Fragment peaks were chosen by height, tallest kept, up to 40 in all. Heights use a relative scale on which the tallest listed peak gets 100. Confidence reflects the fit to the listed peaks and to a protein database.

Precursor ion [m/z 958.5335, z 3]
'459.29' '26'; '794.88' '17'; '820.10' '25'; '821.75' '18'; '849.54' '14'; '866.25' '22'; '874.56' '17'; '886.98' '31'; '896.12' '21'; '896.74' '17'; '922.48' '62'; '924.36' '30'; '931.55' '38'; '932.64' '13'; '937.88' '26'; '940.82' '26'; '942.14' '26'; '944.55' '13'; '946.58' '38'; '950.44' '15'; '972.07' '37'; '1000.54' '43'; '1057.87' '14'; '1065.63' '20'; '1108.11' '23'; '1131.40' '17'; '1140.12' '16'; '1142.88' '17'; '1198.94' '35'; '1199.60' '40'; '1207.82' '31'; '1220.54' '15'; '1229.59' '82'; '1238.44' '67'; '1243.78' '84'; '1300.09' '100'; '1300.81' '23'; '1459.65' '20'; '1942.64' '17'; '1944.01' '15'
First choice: ITAIPNYANQFIIEAIAVGNTSIAIQK, probability 0.60
Ion assignments: y4 459.29, b14^2 794.88, y8 874.56, b16^2 886.98, b17^2 922.48, y9 931.55, y9 M+1 932.64, b18^2 972.07, b19^2 1000.54, b20^2 1057.87, b21^2 1108.11, b22-18^2 1142.88, b23^2 1207.82, y23^2 1238.44, b24^2 1243.78, b25^2 1300.09, b13 1459.65

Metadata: The study covers Bathymodiolus thermophilus and Bathymodiolus azoricus. Conditions of this sample: material: gill tissue. Peptides were generated by digestion with trypsin. Expect fragment mass errors of up to 0.5 m/z.